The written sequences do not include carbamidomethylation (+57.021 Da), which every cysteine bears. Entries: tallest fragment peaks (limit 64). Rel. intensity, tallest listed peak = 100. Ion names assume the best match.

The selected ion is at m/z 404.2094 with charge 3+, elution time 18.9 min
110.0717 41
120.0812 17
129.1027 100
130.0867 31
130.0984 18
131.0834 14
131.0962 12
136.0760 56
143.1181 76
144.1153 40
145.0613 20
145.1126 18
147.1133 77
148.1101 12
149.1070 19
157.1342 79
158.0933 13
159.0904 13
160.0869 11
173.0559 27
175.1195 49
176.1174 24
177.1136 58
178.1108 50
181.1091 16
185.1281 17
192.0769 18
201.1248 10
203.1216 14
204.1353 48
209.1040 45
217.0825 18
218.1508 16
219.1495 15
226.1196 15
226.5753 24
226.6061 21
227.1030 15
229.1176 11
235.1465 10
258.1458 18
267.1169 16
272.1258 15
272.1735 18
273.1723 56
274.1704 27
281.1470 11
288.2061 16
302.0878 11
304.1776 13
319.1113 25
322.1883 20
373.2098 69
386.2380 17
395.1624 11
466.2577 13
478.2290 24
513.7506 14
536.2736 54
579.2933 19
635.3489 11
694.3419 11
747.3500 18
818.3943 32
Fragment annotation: 110.0717 [immonium H], 129.1027 [y1-H2O], 130.0867 [y1-NH3], 147.1133 [y1], 157.1342 [a2], 185.1281 [b2], 204.1353 [y2], 258.1458 [y3-NH3], 281.1470 [b6-H2O^2], 322.1883 [int LAH], 478.2290 [y9^2], 513.7506 [y10^2], 579.2933 [b6], 747.3500 [y7], 818.3943 [y8]
Rank 1: ALAHADIDEAGK (99%)
Theoretical neutral mass: 1209.5990 Da; Precursor error: +6.1 ppm; Explained intensity: 32%; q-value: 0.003; Termini: one end was not made by the enzyme

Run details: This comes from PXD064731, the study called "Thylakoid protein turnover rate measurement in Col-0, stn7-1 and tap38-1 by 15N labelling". The sample comes from Arabidopsis thaliana. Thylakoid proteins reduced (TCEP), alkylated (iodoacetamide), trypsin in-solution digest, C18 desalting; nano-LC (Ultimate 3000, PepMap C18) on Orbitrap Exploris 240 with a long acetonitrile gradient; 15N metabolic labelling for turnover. Experimental condition: strain: Col-0; genotype: wild type; treatment: 15N metabolic labelling. The proteins were cleaved with trypsin. MS/MS on Orbitrap Exploris 240, fragmentation by HCD.